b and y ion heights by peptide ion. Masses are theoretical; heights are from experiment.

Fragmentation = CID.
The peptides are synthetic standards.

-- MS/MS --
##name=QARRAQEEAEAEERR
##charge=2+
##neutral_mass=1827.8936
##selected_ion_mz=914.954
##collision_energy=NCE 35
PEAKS
827.90 : 1.00 b14++
1654.79 : 0.18 b14
840.44 : 0.14 b7
1498.69 : 0.13 b13
1369.65 : 0.13 b12
660.34 : 0.11 y5
860.42 : 0.11 y7
749.85 : 0.11 b13++
1169.57 : 0.10 b10
989.46 : 0.10 y8
815.41 : 0.09 y13++
969.49 : 0.06 b8
460.26 : 0.06 y3
331.22 : 0.05 y2
711.40 : 0.05 b6
1317.60 : 0.04 y11
1240.60 : 0.04 b11
1040.52 : 0.04 b9
850.92 : 0.02 y14++
737.36 : 0.02 y12++
789.38 : 0.02 y6
1473.70 : 0.02 y12
356.20 : 0.01 b3
512.31 : 0.01 b4
1118.51 : 0.01 y9
583.34 : 0.01 b5
1246.57 : 0.01 y10
659.31 : 0.01 y11++
685.33 : 0.01 b12++
585.29 : 0.01 b10++
589.31 : 0.01 y4
495.24 : 0.01 y8++
485.25 : 0.01 b8++

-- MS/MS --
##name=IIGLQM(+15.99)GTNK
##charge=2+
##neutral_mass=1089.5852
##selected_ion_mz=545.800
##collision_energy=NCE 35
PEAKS
864.42 : 1.00 y8
489.26 : 0.24 y9++
694.32 : 0.17 y6
227.18 : 0.17 b2
432.72 : 0.14 y8++
284.20 : 0.09 b3
566.26 : 0.09 y5
419.22 : 0.05 y4
347.66 : 0.05 y6++
525.34 : 0.05 b5
397.28 : 0.04 b4
944.49 : 0.04 b9
672.37 : 0.04 b6
807.40 : 0.04 y7
261.16 : 0.03 y2
830.44 : 0.03 b8
362.20 : 0.02 y3
977.51 : 0.02 y9
729.40 : 0.01 b7
404.21 : 0.01 y7++

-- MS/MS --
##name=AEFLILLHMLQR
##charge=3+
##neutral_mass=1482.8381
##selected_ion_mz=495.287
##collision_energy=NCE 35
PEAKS
642.39 : 1.00 y10++
512.31 : 0.24 y8++
201.09 : 0.17 b2
568.85 : 0.17 y9++
455.77 : 0.14 y7++
399.23 : 0.08 y6++
348.16 : 0.07 b3
461.24 : 0.05 b4
574.32 : 0.04 b5
706.91 : 0.04 y11++
342.68 : 0.03 y5++
469.28 : 0.03 b8++
547.30 : 0.02 y4
687.41 : 0.02 b6
303.18 : 0.02 y2
416.26 : 0.01 y3
800.49 : 0.01 b7
175.12 : 0.01 y1
1068.59 : 0.01 b9
591.34 : 0.01 b10++
684.36 : 0.01 y5
797.45 : 0.01 y6
534.80 : 0.01 b9++
274.15 : 0.01 y4++
910.53 : 0.01 y7
655.37 : 0.01 b11++

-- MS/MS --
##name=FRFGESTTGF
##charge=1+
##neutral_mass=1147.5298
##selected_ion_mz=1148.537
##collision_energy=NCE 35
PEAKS
1001.47 : 1.00 y9
637.31 : 0.34 b5
983.46 : 0.25 b9
845.37 : 0.06 y8
508.27 : 0.05 b4
926.44 : 0.05 b8
724.34 : 0.04 b6
825.39 : 0.02 b7
451.25 : 0.02 b3
698.30 : 0.02 y7
641.28 : 0.02 y6
425.20 : 0.01 y4
512.24 : 0.01 y5